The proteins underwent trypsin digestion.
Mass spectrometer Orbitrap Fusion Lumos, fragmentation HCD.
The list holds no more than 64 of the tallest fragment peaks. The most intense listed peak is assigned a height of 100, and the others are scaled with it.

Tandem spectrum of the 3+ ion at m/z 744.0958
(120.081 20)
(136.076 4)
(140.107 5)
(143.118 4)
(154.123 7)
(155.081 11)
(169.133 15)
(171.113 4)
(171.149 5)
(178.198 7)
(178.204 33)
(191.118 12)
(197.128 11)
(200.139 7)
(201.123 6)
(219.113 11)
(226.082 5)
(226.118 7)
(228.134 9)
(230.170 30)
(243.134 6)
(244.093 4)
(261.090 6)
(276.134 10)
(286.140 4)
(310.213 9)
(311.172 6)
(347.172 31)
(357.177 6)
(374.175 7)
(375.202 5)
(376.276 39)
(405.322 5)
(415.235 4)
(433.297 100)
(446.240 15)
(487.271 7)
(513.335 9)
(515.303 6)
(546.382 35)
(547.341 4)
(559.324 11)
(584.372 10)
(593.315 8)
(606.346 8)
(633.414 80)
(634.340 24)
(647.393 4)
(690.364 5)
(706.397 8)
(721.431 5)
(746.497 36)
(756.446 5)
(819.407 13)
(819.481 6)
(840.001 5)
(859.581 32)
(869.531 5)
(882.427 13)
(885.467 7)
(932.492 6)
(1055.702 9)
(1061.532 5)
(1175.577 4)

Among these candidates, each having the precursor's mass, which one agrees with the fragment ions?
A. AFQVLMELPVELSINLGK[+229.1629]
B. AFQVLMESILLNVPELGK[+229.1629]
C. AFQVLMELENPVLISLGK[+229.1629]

Answer: C (AFQVLMELENPVLISLGK[+229.1629]).

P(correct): 99%
Explained peaks:
m/z 120.08: immonium F
m/z 143.12: int LG-CO
m/z 169.13: int PV-CO
m/z 171.11: int LG
m/z 191.12: a2
m/z 197.13: int PV
m/z 200.14: int QV-CO
m/z 201.12: int IS
m/z 219.11: b2
m/z 226.08: int EN-H2O
m/z 228.13: int QV
m/z 230.17: cleaved tag
m/z 243.13: int EL
m/z 244.09: int EN
m/z 261.09: int ME
m/z 276.13: int FQ
m/z 310.21: int PVL
m/z 311.17: int NPV
m/z 347.17: b3
m/z 357.18: int LEN
m/z 374.18: int LME
m/z 375.20: int FQV
m/z 376.28: y1
m/z 433.30: y2
m/z 446.24: b4
m/z 546.38: y3
m/z 559.32: b5
m/z 633.41: y4
m/z 690.36: b6
m/z 746.50: y5
m/z 819.41: b7
m/z 859.58: y6
m/z 932.49: b8
m/z 1055.70: y8
m/z 1061.53: b9
m/z 1175.58: b10